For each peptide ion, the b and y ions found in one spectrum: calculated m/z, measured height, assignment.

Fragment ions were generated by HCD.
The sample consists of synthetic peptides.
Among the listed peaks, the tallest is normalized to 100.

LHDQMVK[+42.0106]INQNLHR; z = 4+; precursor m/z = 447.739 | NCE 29
175.119|35.0% y1
251.150|31.0% b2
312.178|43.0% y2
334.185|4.0% y5++
355.537|7.0% y8+++
366.177|21.0% b3
391.207|49.0% y6++
425.262|22.0% y3
447.749|65.0% y7++
494.236|83.0% b4
532.802|81.0% y8++
539.305|37.0% y4
582.336|17.0% y9++
625.276|91.0% b5
667.363|35.0% y5
724.345|31.0% b6
781.406|100.0% y6
894.490|34.0% y7

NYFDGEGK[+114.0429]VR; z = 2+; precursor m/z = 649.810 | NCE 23
175.119|8.0% y1
274.187|8.0% y2
278.114|47.0% b2
425.182|28.0% b3
511.257|25.0% y8++
516.325|3.0% y3
540.209|10.0% b4
573.347|20.0% y4
592.788|24.0% y9++
597.230|1.0% b5
702.389|6.0% y5
726.273|4.0% b6
759.411|35.0% y6
874.438|68.0% y7
1021.506|100.0% y8
1025.432|3.0% b8
1124.501|7.0% b9

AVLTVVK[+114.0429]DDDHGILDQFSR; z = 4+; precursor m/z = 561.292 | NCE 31
171.113|58.0% b2
175.119|14.0% y1
262.151|16.0% y2
284.197|13.0% b3
409.219|36.0% y3
484.313|6.0% b5
536.780|7.0% y9++
537.278|29.0% y4
586.952|18.0% y14+++
594.294|11.0% y10++
619.974|21.0% y15+++
652.305|29.0% y5
653.657|16.0% y16+++
654.333|18.0% b11++
691.352|14.0% y17+++
709.321|36.0% y12++
765.389|26.0% y6
830.390|64.0% y13++
853.441|16.0% b15++
878.473|7.0% y7
879.924|100.0% y14++
929.458|44.0% y15++
935.495|17.0% y8
979.982|20.0% y16++
1072.553|7.0% y9

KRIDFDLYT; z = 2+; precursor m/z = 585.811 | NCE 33
120.066|22.0% y1
283.129|34.0% y2
285.203|3.0% b2
330.695|1.0% b5++
388.208|34.0% b6++
398.287|2.0% b3
444.751|26.0% b7++
513.314|14.0% b4
526.282|6.0% b8++
660.383|7.0% b5
775.410|100.0% b6
888.494|89.0% b7
1051.557|14.0% b8

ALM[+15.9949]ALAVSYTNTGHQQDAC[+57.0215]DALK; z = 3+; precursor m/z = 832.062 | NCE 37
147.113|38.0% y1
185.128|58.0% b2
260.197|26.0% y2
331.234|24.0% y3
332.164|100.0% b3
403.201|51.0% b4
446.261|9.0% y4
516.285|6.0% b5
587.322|7.0% b6
593.269|10.0% y10++
606.292|8.0% y5
677.329|26.0% y6
686.391|10.0% b7
729.326|8.0% y13++
779.849|5.0% y14++
792.356|12.0% y7
861.381|8.0% y15++
904.897|19.0% y16++
920.414|14.0% y8
954.431|6.0% y17++
1048.473|12.0% y9
1185.532|8.0% y10
1242.553|14.0% y11
1343.601|8.0% y12

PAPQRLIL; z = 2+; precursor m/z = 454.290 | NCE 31
132.102|3.0% y1
169.097|23.0% b2
245.186|2.0% y2
275.658|2.0% b5++
332.200|4.0% b6++
370.245|32.0% y6++
514.371|4.0% y4
550.310|1.0% b5
642.430|11.0% y5
663.394|2.0% b6
739.482|100.0% y6
810.520|22.0% y7

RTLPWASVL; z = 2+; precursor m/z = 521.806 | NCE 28
132.102|29.9% y1
231.170|23.4% y2
234.650|3.9% b4++
318.202|2.6% y3
327.690|27.3% b5++
363.208|15.6% b6++
371.240|28.6% b3
406.724|13.0% b7++
456.259|1.3% b8++
468.293|5.2% b4
654.372|37.7% b5
672.372|5.2% y6
725.409|52.0% b6
785.456|2.6% y7
812.441|100.0% b7
911.510|46.8% b8

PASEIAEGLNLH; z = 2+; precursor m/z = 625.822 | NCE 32
156.077|100.0% y1
169.097|83.0% b2
256.129|37.0% b3
269.161|29.0% y2
383.204|32.0% y3
385.172|86.0% b4
496.288|8.0% y4
498.256|28.0% b5
553.309|48.0% y5
569.293|12.0% b6
682.352|34.0% y6
698.336|8.0% b7
753.389|86.0% y7
755.357|6.0% b8
866.473|34.0% y8
868.441|6.0% b9
982.484|8.0% b10
995.516|10.0% y9
1082.548|50.0% y10
1095.568|4.0% b11
1153.585|25.0% y11